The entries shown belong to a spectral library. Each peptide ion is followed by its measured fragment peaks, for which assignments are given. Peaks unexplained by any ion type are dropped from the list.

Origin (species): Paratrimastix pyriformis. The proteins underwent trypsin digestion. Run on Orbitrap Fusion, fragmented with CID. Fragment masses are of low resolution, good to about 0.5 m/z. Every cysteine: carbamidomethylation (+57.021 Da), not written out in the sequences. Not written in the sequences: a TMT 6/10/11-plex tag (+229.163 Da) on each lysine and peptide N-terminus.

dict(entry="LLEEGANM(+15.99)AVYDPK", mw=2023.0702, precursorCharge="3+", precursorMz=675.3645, mz=[237.28, 376.23, 473.28, 474.20, 552.26, 585.37, 587.96, 637.33, 718.83, 751.41, 752.44, 767.55, 776.42, 842.50, 850.51, 921.55, 1103.64, 1273.78], intensity=[3, 5, 47, 4, 26, 2, 81, 100, 19, 49, 6, 3, 8, 3, 7, 2, 3, 2], ion=["y2++", "y1", "y2", "y2 isotope", "b8++", "b3", "b9++", "b10++", "b11++", "y4", "y4 isotope", "b12-H2O++", "b12++", "b6", "y5", "y6", "b8", "b10"])
Reliability: confident, 99%

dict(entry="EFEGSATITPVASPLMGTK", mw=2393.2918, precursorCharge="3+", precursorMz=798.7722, mz=[376.30, 438.33, 477.27, 481.77, 516.36, 517.49, 532.82, 534.31, 574.31, 583.36, 615.27, 631.84, 647.41, 665.73, 681.38, 707.92, 716.84, 760.49, 779.43, 857.65, 865.55, 875.57, 931.08, 933.55, 951.54, 962.75, 1016.58, 1033.70, 1064.74, 1165.71, 1166.62, 1229.79, 1230.81, 1330.83, 1432.82, 1519.84], intensity=[15, 24, 11, 10, 9, 9, 10, 43, 11, 100, 53, 6, 8, 63, 22, 11, 37, 66, 10, 13, 30, 69, 33, 12, 10, 46, 8, 19, 66, 69, 15, 39, 7, 11, 11, 22], ion=["y1", "y6++", "y2", "y7++", "y3-H2O", "y8++ or y3-NH3", "b8++", "y3", "b9-H2O++", "b9++", "y10++", "b10++", "y4-H2O", "y11++", "b11++", "b12-H2O++", "b12++", "b13++", "b5", "y6-H2O", "b15++", "y6", "b16++", "b7-H2O", "b7", "y7", "y8-NH3", "y8", "b8", "b9", "b9 isotope", "y10", "y10 isotope", "y11", "b12", "b13"])
Reliability: confident, 99%

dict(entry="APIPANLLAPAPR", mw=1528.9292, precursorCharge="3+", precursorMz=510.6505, mz=[272.22, 326.22, 397.49, 440.30, 441.29, 453.85, 483.35, 545.92, 624.49, 679.35, 793.40, 794.42, 906.49], intensity=[5, 2, 23, 65, 8, 100, 5, 80, 25, 3, 11, 3, 4], ion=["y2", "y3-NH3", "b6++", "y4", "y4 isotope", "b7++", "a3", "b9++", "y6", "b5", "b6", "b6 isotope", "b7"])
Reliability: confident, 99%

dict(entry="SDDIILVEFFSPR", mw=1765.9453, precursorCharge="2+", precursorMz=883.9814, mz=[272.18, 432.29, 506.24, 529.23, 547.20, 653.28, 659.56, 660.32, 773.44, 782.33, 875.01, 967.76, 985.51, 986.32, 994.55, 1107.65, 1114.69, 1115.60, 1220.83, 1261.73, 1335.83, 1336.71, 1390.69, 1408.94, 1433.87, 1450.84, 1496.02], intensity=[6, 32, 5, 6, 100, 49, 6, 33, 60, 20, 43, 6, 23, 5, 46, 31, 39, 10, 95, 8, 45, 13, 4, 9, 4, 10, 8], ion=["y2", "b2", "y4", "b3-H2O", "b3", "y5", "y11-H2O++", "b4", "b5", "y6", "parent-H2O++", "b7-H2O", "b7", "b7 isotope", "y8", "y9", "b8", "b8 isotope", "y10", "b9", "y11", "y11 isotope", "b10-H2O", "b10", "y12-NH3", "y12", "b11"])
Reliability: confident, 99%